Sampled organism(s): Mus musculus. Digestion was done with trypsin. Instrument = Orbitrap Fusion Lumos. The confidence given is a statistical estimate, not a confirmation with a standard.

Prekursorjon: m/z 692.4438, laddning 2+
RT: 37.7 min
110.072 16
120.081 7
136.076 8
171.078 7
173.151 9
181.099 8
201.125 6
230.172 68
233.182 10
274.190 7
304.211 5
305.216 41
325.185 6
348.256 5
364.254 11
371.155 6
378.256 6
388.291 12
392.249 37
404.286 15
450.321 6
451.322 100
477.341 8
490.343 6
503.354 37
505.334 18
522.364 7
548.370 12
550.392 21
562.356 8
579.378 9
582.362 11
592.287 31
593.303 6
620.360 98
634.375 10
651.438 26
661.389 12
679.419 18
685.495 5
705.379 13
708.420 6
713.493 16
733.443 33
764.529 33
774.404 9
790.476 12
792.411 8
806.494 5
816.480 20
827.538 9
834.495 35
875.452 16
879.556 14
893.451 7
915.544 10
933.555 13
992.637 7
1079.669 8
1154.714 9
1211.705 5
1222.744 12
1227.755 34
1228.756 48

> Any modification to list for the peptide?
Yes, this peptide has a TMTpro tag on the N-terminus and a TMTpro tag on K7.

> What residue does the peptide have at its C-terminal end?
Lysine (K).

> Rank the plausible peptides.
[TMTpro]-SIDLTVK[TMTpro] [0.98]

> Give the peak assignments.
[(201.13, "TV internal"), (305.22, "cleaved tag"), (364.25, "a1"), (392.25, "b1"), (451.32, "y1"), (477.34, "a2"), (505.33, "b2"), (550.39, "y2"), (620.36, "b3"), (651.44, "y3"), (733.44, "b4"), (764.53, "y4"), (806.49, "a5"), (816.48, "b5-H2O"), (834.50, "b5"), (879.56, "y5"), (915.54, "b6-H2O"), (933.56, "b6"), (992.64, "y6")]

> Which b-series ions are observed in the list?
b1, b2, b3, b4, b5 and b6.

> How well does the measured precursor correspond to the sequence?
Compared with the calculated m/z (692.4388), the error amounts to +7.2 ppm.